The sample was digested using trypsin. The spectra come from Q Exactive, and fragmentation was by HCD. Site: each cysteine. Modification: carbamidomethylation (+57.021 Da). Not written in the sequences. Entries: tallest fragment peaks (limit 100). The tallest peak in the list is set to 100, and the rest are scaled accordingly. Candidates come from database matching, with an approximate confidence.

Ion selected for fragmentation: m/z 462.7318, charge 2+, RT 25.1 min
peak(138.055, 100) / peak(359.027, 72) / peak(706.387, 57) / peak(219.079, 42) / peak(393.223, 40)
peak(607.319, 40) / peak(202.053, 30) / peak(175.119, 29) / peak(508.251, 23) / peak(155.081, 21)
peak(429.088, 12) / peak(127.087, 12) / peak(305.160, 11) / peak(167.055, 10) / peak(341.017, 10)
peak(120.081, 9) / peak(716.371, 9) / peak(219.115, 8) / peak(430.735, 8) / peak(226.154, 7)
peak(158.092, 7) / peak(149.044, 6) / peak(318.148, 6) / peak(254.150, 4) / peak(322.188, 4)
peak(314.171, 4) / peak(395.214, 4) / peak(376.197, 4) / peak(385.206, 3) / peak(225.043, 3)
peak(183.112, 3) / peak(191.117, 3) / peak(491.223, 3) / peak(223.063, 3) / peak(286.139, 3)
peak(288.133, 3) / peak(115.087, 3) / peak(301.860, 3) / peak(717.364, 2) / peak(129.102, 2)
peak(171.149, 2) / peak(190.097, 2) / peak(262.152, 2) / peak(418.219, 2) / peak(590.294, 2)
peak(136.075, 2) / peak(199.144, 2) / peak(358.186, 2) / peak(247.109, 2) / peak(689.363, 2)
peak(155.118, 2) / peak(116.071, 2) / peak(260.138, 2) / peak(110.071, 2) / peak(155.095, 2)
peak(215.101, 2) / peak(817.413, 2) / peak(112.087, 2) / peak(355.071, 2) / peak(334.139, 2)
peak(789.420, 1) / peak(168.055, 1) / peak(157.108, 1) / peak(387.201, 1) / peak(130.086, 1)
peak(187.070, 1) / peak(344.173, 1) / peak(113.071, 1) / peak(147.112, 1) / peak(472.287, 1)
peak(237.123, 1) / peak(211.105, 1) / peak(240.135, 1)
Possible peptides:
* AM(+15.99)VVDAFR 0.90
PTMs: oxidation on M2
Theoretical neutral mass: 923.4535 Da
Explained intensity: 51%
Bond coverage: 6 of 7
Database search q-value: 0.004
Peak labels:
112.087: immonium R-NH3
120.081: immonium F
155.081: b2-CH4SO
157.108: y1-H2O
158.092: y1-NH3
171.149: int. VV-CO
175.119: y1
187.070: int. DA
199.144: int. VV
215.101: int. VD
219.079: b2
219.115: int. M(+15.99)V-CO
247.109: int. M(+15.99)V
254.150: b3-CH4SO
286.139: int. VDA
305.160: y2-NH3
314.171: int. VVD
318.148: b3
322.188: y2
334.139: int. DAF
376.197: y3-NH3
385.206: int. VVDA
393.223: y3
430.735: precursor-CH4SO 2+
491.223: y4-NH3
508.251: y4
590.294: y5-NH3
607.319: y5
689.363: y6-NH3
706.387: y6
789.420: y7-CH4SO